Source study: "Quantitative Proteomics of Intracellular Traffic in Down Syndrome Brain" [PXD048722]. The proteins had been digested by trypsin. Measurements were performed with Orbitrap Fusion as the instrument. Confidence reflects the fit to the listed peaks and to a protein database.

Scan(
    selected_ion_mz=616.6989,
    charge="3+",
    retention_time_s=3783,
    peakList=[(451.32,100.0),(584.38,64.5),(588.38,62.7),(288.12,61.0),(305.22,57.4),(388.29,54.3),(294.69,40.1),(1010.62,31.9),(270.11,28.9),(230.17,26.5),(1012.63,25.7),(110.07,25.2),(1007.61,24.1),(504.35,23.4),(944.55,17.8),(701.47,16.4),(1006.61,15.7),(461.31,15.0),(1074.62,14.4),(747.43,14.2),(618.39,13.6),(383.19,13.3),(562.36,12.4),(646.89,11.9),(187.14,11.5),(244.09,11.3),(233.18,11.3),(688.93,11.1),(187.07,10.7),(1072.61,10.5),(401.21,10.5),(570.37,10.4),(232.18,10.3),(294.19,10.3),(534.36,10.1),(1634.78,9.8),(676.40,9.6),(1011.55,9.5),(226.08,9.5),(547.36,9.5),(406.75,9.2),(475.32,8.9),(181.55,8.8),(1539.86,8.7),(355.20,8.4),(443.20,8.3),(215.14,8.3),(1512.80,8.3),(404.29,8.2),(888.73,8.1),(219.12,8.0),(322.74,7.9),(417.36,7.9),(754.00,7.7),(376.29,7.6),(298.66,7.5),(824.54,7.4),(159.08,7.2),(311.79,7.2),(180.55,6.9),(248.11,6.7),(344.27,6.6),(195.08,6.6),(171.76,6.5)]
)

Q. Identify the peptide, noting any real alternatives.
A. ADTIAK(tmtpro)NELHK(tmtpro) - very strong

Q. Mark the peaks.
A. [(451.32, "y1"), (588.38, "y2"), (294.69, "y2²⁺"), (701.47, "y3"), (944.55, "y5"), (688.93, "y6²⁺"), (187.07, "b2"), (288.12, "b3"), (401.21, "b4"), (570.37, "y2-H2O"), (406.75, "y4-H2O²⁺"), (270.11, "b3-H2O"), (383.19, "b4-H2O"), (159.08, "a2"), (618.39, "internal-AK(tmtpro)N"), (676.40, "internal-K(tmtpro)NE"), (747.43, "internal-AK(tmtpro)NE"), (110.07, "imm H"), (305.22, "intact tag")]

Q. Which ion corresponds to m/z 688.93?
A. For m/z 688.93, the assignment is y6²⁺: the last 6 residues (KNELHK), charge 2+.

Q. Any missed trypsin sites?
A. The count is 1, after K6.